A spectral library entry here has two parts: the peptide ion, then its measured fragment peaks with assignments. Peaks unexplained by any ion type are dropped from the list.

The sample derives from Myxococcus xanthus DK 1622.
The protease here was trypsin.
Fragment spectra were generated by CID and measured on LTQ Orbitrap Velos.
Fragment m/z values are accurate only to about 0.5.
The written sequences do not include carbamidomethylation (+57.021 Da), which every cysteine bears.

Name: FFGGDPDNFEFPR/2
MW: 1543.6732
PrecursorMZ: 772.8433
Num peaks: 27
267.23 13 a2
272.22 8 y2
295.15 10 b2
419.25 15 y3
496.46 4 a5
511.33 7 y8^2
524.28 34 b5
525.26 7 b5+i
548.38 5 y4
625.79 15 y11^2
695.44 9 y5
699.69 9 y12^2
736.54 4 b7
809.50 7 y6
810.66 4 y6+i
850.46 4 b8
979.42 3 b9-H2O
1021.64 100 y8
1022.64 43 y8+i
1109.69 3 b10-NH3
1126.69 5 b10
1127.84 4 b10+i
1136.69 7 y9
1193.60 7 y10
1250.70 27 y11
1251.68 22 y11+i
1273.62 10 b11
Posterior probability: 0.99

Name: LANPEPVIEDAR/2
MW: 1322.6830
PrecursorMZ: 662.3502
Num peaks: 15
246.15 13 y2
299.15 18 b3
490.20 11 y4
508.29 9 b5-NH3
513.29 27 y9^2
525.26 19 b5
570.43 87 y10^2
596.87 9 y11-H2O^2
606.29 11 y11^2
653.47 53 prec-H2O^2
799.51 57 y7
800.46 14 y7+i
1025.64 100 y9
1026.61 39 y9+i
1078.65 10 b10
Posterior probability: 0.99